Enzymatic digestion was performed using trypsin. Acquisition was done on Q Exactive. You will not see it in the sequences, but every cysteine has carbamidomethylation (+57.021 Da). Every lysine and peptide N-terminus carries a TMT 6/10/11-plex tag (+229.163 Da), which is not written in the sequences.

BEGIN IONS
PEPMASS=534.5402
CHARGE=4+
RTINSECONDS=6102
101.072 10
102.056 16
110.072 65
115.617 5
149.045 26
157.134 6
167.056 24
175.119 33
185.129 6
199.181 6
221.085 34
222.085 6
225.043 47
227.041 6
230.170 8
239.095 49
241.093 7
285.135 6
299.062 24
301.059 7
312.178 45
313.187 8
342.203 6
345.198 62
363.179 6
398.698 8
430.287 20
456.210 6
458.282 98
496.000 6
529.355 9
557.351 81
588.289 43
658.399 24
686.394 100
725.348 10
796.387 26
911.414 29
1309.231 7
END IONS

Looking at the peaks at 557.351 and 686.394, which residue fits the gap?
Taking the difference yields 129.043, in agreement with glutamate (E), residue mass 129.043.

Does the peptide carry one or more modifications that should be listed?
None.

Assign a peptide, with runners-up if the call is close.
DLVELQALIDAHFEHR
How sure: near certain
Close rivals: none

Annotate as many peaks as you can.
175.119 (y(1)), 312.178 (y(2)), 588.289 (y(4)), 725.348 (y(5)), 363.179 (y(5)(2+)), 796.387 (y(6)), 398.698 (y(6)(2+)), 911.414 (y(7)), 456.210 (y(7)(2+)), 345.198 (b(1)), 458.282 (b(2)), 557.351 (b(3)), 686.394 (b(4)), 430.287 (a(2)), 529.355 (a(3)), 658.399 (a(4)), 157.134 (internal AL-CO), 185.129 (internal AL), 285.135 (internal HF), 313.187 (internal LQA), 342.203 (internal LVE), 101.072 (imm(Q)), 102.056 (imm(E)), 110.072 (imm(H)), 230.170 (intact tag)

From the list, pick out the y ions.
y1, y2, y4, y5, y6 and y7.

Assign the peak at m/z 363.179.
Peak m/z 363.179 -> y(5)(2+): the last 5 residues (HFEHR), charge 2+.